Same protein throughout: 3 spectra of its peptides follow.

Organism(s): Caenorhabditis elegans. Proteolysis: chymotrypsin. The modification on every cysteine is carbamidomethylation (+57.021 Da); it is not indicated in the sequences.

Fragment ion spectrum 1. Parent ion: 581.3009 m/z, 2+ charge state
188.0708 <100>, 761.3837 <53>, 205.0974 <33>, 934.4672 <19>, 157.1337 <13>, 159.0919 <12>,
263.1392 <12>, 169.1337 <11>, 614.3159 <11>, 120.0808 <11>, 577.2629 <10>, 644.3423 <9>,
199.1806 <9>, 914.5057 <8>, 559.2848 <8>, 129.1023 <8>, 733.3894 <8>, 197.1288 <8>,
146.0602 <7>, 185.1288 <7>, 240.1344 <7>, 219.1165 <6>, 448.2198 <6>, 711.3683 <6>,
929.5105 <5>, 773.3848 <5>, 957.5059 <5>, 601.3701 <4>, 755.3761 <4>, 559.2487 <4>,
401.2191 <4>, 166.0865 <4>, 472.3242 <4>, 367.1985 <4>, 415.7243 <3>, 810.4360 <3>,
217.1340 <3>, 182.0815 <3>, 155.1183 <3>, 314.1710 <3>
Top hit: AIEKGDFPVW
ID confidence: almost certain
Identified fragments:
120.0808  immonium F
157.1337  a2
159.0919  immonium W
185.1288  b2
205.0974  y1
314.1710  b3
401.2191  y3
448.2198  internal KGDF
614.3159  b6
733.3894  a7
761.3837  b7
929.5105  a9
957.5059  b9

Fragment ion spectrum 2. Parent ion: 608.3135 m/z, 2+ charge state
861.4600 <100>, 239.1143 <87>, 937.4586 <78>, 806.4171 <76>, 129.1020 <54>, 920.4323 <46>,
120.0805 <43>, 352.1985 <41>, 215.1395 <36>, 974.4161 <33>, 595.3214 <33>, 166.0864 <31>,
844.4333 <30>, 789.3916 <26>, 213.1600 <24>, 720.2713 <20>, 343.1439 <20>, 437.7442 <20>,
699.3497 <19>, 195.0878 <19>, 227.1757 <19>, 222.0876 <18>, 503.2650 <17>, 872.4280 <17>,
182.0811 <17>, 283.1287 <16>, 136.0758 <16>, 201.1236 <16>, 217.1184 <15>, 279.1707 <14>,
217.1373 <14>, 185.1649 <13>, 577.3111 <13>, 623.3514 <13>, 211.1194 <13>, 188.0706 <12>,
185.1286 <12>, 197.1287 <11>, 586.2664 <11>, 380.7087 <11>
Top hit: THLKDPNMIF
ID confidence: almost certain
Identified fragments:
120.0805  immonium F
166.0864  y1
211.1194  a2
239.1143  b2
279.1707  y2
343.1439  internal PNM
352.1985  b3
577.3111  b5-H2O
595.3214  b5
789.3916  b7-NH3
806.4171  b7
920.4323  b8-NH3
937.4586  b8

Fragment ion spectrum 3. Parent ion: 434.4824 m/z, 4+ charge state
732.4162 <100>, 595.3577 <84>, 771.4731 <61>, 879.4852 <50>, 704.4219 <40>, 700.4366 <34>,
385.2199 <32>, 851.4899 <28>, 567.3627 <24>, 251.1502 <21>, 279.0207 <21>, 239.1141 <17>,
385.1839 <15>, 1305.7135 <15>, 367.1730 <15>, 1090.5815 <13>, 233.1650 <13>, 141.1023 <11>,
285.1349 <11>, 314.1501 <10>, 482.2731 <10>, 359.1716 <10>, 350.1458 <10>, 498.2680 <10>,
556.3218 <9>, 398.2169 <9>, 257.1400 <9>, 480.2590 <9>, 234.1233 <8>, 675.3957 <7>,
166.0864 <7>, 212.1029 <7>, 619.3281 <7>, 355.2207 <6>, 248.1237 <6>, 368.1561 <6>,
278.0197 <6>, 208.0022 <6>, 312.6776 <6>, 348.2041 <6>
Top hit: IRDPIHFPNFIHTQ
ID confidence: almost certain
Identified fragments:
212.1029  internal PN
239.1141  internal HT
248.1237  y2
251.1502  internal IH
257.1400  internal HF-CO
285.1349  internal HF
348.2041  internal PIH
359.1716  internal FPN
367.1730  y3-H2O
368.1561  y3-NH3
385.1839  y3
385.2199  b3
398.2169  internal IHF
480.2590  y4-H2O
482.2731  b4
498.2680  y4
567.3627  a5
595.3577  b5
619.3281  b10++
704.4219  a6
732.4162  b6
851.4899  a7
879.4852  b7
1090.5815  b9

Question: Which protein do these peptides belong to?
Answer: Peroxisomal catalase 1 (ctl-2, Q27487).

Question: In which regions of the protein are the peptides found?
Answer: IRDPIHFPNFIHTQ (151-164), THLKDPNMIF (170-179), AIEKGDFPVW (264-273).

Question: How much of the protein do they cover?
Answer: They account for 34 of the protein's 500 residues (7%).